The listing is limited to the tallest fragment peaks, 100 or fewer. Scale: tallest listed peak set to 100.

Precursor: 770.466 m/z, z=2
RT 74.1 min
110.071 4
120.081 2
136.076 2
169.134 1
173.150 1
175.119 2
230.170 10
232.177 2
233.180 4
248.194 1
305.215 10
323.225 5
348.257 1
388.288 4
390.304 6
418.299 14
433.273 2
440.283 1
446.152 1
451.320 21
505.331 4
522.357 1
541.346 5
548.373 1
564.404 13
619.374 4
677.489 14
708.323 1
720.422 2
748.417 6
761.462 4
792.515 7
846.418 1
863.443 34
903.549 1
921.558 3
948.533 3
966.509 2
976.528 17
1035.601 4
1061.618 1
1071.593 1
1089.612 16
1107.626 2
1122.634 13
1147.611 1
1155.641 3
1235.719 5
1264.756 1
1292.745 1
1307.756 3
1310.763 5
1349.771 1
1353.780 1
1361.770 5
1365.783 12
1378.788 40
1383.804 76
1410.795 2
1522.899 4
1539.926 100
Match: [TMTpro]-LSNEDILK[TMTpro] (prob. 99%)
Mods: a TMTpro tag on the N-terminus and a TMTpro tag on K8
Cleavages seen: 7 of 7
Residues the ladder does not order: none
Fragment assignments: tag ion = 305.22, a1+ = 390.30, b1+ = 418.30, SNED internal = 446.15, y1+ = 451.32, b2+ = 505.33, y2+ = 564.40, b3+ = 619.37, y3+ = 677.49, a4+ = 720.42, b4+ = 748.42, parent-H2O++ = 761.46, y4+ = 792.52, b5-NH3+ = 846.42, b5+ = 863.44, y5-H2O+ = 903.55, y5+ = 921.56, a6+ = 948.53, b6+ = 976.53, y6+ = 1035.60, a7+ = 1061.62, b7-H2O+ = 1071.59, b7+ = 1089.61, y7+ = 1122.63, parent+ = 1539.93

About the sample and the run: The analysed material came from Rattus norvegicus. Sample details: material: hippocampus; time: young adult (8 weeks old at start); tmt mix: ethanol gavage and water gavage rats; fraction: 2. Proteolysis was carried out with trypsin. Instrument | Q Exactive HF.